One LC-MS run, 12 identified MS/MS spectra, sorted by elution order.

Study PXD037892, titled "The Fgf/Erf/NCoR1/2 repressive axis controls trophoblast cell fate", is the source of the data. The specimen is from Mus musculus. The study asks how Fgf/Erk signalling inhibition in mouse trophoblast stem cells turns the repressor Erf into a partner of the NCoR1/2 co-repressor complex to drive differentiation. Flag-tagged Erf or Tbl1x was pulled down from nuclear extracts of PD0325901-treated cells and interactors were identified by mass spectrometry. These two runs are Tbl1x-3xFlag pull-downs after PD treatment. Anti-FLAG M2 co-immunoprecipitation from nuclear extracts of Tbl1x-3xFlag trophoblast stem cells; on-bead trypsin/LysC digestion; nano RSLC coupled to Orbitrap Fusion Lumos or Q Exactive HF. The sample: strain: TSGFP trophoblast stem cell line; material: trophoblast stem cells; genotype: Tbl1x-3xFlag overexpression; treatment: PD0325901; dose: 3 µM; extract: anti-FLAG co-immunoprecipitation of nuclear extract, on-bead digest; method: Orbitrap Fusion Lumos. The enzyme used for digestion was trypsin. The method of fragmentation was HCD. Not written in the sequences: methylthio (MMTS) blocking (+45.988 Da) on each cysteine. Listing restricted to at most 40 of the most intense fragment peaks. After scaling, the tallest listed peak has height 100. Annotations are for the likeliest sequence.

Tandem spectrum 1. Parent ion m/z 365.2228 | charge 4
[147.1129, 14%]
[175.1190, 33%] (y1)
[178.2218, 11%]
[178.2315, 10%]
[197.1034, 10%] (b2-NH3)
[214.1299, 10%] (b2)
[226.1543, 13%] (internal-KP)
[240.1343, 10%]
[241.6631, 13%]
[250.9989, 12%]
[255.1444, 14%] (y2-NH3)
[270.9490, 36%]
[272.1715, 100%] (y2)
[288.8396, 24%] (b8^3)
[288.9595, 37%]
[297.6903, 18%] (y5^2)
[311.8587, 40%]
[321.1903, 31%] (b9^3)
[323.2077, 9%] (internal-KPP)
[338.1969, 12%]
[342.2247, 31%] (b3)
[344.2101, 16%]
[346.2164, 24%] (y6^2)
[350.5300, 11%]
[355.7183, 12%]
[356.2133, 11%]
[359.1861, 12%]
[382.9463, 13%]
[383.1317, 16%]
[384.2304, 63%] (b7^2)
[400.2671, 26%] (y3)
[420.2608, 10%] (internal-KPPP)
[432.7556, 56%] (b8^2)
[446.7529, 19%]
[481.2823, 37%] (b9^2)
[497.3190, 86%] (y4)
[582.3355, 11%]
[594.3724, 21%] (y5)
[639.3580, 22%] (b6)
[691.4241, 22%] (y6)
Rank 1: GRKPAEKPPPKPR 99%
Elemental formula: C65H112N22O16
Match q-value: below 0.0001
Organism: Mus musculus

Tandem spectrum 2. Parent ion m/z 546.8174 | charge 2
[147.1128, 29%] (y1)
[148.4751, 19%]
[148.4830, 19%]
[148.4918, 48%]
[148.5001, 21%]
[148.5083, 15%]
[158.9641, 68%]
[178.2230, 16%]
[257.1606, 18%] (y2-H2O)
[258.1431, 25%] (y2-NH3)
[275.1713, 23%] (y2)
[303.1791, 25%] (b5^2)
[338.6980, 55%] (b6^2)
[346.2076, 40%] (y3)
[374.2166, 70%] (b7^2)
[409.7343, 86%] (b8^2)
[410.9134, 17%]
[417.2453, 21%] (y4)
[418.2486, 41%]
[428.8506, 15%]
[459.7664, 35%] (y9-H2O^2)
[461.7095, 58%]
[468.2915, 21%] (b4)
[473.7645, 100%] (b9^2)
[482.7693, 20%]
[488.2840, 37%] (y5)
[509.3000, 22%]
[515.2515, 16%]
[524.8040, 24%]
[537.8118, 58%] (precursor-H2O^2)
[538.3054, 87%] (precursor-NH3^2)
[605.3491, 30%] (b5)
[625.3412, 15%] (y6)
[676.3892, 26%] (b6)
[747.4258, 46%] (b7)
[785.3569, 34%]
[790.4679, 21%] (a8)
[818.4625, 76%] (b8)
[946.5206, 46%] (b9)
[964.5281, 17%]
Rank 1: RTPLHAAAQK 99%
Elemental formula: C47H81N17O13
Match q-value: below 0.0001
Organism: Mus musculus

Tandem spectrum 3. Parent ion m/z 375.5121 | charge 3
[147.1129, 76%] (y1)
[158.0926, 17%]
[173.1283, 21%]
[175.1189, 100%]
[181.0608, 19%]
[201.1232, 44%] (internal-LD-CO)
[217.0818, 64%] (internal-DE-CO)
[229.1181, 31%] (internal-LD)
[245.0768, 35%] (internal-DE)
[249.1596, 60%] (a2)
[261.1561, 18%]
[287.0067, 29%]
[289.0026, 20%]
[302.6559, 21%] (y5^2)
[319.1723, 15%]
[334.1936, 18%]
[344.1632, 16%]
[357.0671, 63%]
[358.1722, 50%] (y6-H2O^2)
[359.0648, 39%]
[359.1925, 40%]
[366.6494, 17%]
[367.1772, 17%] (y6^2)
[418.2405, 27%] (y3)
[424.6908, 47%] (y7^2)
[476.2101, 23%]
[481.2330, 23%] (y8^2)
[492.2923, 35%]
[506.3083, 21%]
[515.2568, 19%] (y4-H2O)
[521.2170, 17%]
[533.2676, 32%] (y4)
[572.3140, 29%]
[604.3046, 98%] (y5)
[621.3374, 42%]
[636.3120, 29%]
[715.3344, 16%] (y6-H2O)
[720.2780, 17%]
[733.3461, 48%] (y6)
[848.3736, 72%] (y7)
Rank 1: YLDEADRDK 99%
Elemental formula: C47H73N13O19
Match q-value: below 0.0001
Organism: Mus musculus

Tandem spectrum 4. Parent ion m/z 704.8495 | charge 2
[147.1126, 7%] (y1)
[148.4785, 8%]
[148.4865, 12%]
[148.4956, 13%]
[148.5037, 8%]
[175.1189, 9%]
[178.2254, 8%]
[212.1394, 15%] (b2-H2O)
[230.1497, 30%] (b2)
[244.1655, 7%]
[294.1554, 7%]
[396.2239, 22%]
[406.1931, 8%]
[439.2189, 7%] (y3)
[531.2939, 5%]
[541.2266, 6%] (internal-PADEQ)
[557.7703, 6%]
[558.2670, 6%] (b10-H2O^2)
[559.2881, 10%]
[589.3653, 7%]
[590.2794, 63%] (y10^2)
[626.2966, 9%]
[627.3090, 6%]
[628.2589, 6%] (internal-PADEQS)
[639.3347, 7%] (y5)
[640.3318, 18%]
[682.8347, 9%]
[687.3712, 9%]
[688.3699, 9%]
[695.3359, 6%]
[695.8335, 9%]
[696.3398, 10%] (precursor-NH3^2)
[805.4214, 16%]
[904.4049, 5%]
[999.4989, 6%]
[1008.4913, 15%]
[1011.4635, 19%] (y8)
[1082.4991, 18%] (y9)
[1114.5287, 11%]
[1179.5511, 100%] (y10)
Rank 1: TKPADEQSIYEK 99%
Elemental formula: C61H97N15O23
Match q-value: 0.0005
Organism: Mus musculus

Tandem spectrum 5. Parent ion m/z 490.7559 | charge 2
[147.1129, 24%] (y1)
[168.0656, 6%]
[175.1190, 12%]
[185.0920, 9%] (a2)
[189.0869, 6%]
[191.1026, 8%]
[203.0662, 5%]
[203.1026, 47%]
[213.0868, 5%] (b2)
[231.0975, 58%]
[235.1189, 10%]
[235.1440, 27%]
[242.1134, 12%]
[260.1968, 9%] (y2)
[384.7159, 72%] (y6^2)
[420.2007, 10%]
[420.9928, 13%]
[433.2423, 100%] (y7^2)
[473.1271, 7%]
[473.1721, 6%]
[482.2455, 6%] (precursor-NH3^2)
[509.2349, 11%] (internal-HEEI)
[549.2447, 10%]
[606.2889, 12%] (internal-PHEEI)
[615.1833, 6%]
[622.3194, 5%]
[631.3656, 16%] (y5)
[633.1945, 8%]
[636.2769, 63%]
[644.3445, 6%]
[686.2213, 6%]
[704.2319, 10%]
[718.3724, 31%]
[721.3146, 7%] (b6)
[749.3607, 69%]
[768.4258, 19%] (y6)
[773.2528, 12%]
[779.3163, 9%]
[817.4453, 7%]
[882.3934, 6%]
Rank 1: DPHEEILK 99%
Elemental formula: C43H69N11O15
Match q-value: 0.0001
Organism: Mus musculus
Further peaks fit a co-eluting peptide: TEISEMNR, charge 2, m/z 490.23; its peaks: y1 175.12, b2 231.10, y3 420.20, y4 549.24, y5 636.28, y6 749.36

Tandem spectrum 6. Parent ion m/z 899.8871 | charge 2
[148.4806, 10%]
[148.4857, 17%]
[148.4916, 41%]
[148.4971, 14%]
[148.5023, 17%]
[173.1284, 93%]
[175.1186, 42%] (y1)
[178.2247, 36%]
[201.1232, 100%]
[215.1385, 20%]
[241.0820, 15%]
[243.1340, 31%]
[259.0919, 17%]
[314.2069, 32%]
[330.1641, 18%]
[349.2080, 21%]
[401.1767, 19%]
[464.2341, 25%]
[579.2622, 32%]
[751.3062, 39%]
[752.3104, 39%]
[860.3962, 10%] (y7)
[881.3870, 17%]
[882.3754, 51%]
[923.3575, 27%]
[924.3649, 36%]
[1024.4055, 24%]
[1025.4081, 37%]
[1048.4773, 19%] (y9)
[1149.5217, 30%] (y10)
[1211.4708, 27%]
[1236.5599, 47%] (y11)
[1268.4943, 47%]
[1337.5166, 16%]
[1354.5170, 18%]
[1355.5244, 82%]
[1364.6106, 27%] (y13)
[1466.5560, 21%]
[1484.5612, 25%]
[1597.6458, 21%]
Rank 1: SSMEGASTSTTENFGHR 90%
Elemental formula: C71H111N23O30S
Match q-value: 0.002
Organism: Mus musculus

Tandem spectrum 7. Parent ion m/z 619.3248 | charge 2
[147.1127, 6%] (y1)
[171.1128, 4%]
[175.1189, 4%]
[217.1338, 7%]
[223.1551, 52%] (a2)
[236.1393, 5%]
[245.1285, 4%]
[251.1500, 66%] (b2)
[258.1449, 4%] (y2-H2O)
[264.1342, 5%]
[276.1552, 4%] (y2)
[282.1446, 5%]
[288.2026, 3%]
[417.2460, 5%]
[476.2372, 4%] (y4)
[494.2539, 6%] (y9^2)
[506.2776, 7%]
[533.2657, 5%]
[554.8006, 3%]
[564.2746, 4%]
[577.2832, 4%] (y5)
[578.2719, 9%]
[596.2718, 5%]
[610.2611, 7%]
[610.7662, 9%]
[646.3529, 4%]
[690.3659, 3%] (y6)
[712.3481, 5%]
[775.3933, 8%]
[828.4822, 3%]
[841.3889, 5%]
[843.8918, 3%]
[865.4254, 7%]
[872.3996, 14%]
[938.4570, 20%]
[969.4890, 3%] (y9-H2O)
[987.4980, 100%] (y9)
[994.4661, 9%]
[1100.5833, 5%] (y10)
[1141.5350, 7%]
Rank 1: HLPAELTAEEK 99%
Elemental formula: C54H88N14O19
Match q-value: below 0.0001
Organism: Mus musculus

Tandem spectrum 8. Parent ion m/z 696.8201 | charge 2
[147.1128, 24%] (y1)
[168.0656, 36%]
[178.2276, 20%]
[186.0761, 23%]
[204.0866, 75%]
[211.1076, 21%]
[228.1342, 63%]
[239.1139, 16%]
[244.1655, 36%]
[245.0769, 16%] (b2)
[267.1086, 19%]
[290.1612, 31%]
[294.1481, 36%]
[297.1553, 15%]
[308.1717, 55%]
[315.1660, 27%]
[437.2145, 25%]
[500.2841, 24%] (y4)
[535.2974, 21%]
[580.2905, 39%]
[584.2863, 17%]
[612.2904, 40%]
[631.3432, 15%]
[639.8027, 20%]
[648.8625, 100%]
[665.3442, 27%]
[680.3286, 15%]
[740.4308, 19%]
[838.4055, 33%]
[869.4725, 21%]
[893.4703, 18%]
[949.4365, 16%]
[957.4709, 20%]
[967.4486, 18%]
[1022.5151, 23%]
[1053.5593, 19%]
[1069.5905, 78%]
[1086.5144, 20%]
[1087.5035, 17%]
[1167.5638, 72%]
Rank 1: EDMSSIETPQQK 90%
Elemental formula: C56H93N15O24S
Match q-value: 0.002
Organism: Mus musculus
Further peaks fit a co-eluting peptide: GIHETTFNSIM(+15.99)K, charge 2, m/z 697.34; its peaks: y2 294.15, b3 308.17, b4 437.21, y8 957.47, y9 1086.51

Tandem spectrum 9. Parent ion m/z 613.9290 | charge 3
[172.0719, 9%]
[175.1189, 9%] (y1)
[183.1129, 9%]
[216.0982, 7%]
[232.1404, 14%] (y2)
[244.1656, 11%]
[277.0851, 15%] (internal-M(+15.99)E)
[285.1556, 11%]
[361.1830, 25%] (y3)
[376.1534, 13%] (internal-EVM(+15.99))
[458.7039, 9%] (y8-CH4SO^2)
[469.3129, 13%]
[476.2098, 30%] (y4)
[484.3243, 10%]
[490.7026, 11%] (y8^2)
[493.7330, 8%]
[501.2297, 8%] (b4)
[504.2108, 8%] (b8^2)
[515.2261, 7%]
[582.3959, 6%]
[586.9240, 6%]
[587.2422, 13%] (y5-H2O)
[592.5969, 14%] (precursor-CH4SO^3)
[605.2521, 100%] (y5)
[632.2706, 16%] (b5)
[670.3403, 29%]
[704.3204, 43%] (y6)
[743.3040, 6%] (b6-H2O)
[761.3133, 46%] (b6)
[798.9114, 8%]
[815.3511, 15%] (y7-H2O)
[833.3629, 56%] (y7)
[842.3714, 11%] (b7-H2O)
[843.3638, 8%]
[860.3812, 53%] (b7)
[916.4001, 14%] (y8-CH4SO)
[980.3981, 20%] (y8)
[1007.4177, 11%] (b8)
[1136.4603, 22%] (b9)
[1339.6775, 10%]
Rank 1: KNEEMEVM(+15.99)EVEDEGR 99%
Elemental formula: C72H118N20O32S2
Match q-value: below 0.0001
Organism: Mus musculus
Further peaks fit a co-eluting peptide: NGLSQPSEEEADIPKPK, charge 3, m/z 613.64; its peaks: b2 172.07, y2 244.17, b3 285.16, y4 469.31, y5 582.40, y12 1339.68

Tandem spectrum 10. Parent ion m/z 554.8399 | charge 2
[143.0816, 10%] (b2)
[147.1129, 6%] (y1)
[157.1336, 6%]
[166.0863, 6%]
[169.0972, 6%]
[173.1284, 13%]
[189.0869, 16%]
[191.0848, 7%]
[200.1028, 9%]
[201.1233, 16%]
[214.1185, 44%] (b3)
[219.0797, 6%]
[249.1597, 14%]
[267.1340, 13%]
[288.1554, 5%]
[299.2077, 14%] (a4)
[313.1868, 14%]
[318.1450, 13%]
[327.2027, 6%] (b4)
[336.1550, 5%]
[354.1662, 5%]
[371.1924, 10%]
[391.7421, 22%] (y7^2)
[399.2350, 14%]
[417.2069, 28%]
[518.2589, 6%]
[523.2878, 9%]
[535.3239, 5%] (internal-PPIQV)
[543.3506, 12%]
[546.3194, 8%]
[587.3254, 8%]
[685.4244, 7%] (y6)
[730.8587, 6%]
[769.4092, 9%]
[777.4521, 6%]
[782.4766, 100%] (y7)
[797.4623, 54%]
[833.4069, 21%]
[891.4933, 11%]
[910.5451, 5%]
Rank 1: AAAIPPIQVTK 99%
Elemental formula: C51H89N13O14
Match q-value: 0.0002
Organism: Mus musculus

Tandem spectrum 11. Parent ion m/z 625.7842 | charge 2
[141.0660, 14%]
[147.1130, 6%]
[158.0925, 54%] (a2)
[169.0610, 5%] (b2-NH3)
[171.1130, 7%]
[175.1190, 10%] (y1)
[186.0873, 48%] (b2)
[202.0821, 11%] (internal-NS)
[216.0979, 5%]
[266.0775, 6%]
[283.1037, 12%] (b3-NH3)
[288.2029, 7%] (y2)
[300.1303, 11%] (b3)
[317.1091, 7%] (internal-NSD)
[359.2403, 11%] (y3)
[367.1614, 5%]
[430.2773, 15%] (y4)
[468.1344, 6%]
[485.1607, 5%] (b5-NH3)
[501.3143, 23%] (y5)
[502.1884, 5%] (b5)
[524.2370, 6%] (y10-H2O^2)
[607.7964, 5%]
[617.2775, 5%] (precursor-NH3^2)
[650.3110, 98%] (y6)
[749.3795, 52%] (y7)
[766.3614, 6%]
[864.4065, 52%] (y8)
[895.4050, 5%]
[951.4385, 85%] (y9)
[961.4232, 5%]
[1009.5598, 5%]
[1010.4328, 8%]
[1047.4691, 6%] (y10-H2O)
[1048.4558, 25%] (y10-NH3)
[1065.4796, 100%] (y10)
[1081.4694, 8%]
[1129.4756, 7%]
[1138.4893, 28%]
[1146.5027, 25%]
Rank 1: NANSDVCAAALR 99%
Elemental formula: C48H83N17O18S2
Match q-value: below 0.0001
Organism: Mus musculus
Further peaks fit a co-eluting peptide: IGADEEIDDFK, charge 2, m/z 626.29; its peaks: y1 147.11, b2 171.11, y6 766.36, y7 895.41, y8 1010.43, y9 1081.47, y10 1138.49

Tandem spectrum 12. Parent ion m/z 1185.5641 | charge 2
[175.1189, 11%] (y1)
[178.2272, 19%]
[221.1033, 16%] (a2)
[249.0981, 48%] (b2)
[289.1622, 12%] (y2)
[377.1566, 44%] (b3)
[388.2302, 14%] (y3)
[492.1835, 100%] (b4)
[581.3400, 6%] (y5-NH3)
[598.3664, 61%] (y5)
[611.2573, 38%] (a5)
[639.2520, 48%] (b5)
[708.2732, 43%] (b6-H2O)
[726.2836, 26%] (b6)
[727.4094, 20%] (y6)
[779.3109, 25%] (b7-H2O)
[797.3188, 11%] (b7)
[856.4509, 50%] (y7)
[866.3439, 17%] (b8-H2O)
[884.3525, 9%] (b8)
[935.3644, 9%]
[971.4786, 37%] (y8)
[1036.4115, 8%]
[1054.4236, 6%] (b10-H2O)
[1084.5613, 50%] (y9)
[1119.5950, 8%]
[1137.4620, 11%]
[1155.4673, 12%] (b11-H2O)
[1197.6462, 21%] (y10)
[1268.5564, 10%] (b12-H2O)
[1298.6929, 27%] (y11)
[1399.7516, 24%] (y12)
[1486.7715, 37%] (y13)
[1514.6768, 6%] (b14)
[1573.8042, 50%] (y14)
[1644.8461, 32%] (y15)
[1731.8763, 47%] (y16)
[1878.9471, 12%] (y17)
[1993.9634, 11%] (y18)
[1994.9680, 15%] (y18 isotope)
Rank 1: (-17.03)-QHQDFSASSTTILDEEPIVNR 99%
Elemental formula: C101H156N28O38
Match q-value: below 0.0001
Organism: Mus musculus